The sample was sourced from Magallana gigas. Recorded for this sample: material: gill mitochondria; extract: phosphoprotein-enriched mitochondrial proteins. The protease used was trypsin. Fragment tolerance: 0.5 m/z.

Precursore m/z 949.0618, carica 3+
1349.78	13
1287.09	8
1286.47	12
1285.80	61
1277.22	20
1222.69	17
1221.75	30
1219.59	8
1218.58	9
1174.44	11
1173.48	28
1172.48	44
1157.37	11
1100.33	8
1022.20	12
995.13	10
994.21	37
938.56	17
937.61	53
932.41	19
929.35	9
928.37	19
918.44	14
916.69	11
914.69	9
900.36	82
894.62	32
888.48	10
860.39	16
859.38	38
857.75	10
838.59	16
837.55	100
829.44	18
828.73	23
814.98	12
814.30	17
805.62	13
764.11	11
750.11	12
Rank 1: GRENESGESPEPTQEGNEDRNEQQE, very high
Modifications: none
Theoretical neutral mass: 2844.1666 Da
Mass error: -1.1 ppm
Bonds covered: 11 of 24
Precursor neutral mass: 2844.164 Da
Annotation: 750.11 -> b14++ | 814.30 -> b15++ | 837.55 -> y14++ | 859.38 -> b8 | 860.39 -> b8 13C | 900.36 -> b17++ or b24+++ | 918.44 -> y7 | 928.37 -> b9-H2O | 929.35 -> b9-H2O 13C | 994.21 -> y17++ | 1022.20 -> b19++ | 1100.33 -> b20++ | 1157.37 -> b21++ | 1172.48 -> b11 | 1173.48 -> b11 13C | 1218.58 -> y10 | 1219.59 -> y10 13C | 1221.75 -> b22++ | 1285.80 -> b23++ | 1349.78 -> b24++